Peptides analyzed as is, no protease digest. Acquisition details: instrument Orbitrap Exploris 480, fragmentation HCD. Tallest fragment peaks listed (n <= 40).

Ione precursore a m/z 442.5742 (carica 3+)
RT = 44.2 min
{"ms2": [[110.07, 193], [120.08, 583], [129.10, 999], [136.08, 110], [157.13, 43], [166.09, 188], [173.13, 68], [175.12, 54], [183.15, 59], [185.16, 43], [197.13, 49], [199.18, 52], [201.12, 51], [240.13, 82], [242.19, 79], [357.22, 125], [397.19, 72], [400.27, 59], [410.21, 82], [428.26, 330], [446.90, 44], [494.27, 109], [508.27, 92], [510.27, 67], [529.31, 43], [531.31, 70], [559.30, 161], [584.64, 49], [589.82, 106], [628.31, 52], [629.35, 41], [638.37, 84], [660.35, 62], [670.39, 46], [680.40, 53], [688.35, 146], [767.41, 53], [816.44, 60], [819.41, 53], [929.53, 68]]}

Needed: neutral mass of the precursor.
It is 1324.701 Da, since (m/z − 1.00728) × 3 gives that value.

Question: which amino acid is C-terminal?
F, phenylalanine.

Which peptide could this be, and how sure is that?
{"RSLAMEKIKCF": 0.99}

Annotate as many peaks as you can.
y1 = 166.09; y3 = 397.19; y4 = 510.27; y5 = 638.37; y6 = 767.41; b3 = 357.22; b4 = 428.26; b5 = 559.30; b6 = 688.35; b7 = 816.44; b8 = 929.53; b9^2 = 529.31; a4 = 400.27; a5 = 531.31; a6 = 660.35; internal SL-28 = 173.13; internal SL = 201.12; internal KI = 242.19; F immonium = 120.08

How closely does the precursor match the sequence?
theoretical_mz=442.5738; error=+0.9 ppm.

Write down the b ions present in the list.
b3, b4, b5, b6, b7, b8 and b9.

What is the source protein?
Cytosolic purine 5'-nucleotidase (NT5C2, P49902, Homo sapiens), residues 39 to 49.

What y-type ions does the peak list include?
y1, y3, y4, y5 and y6.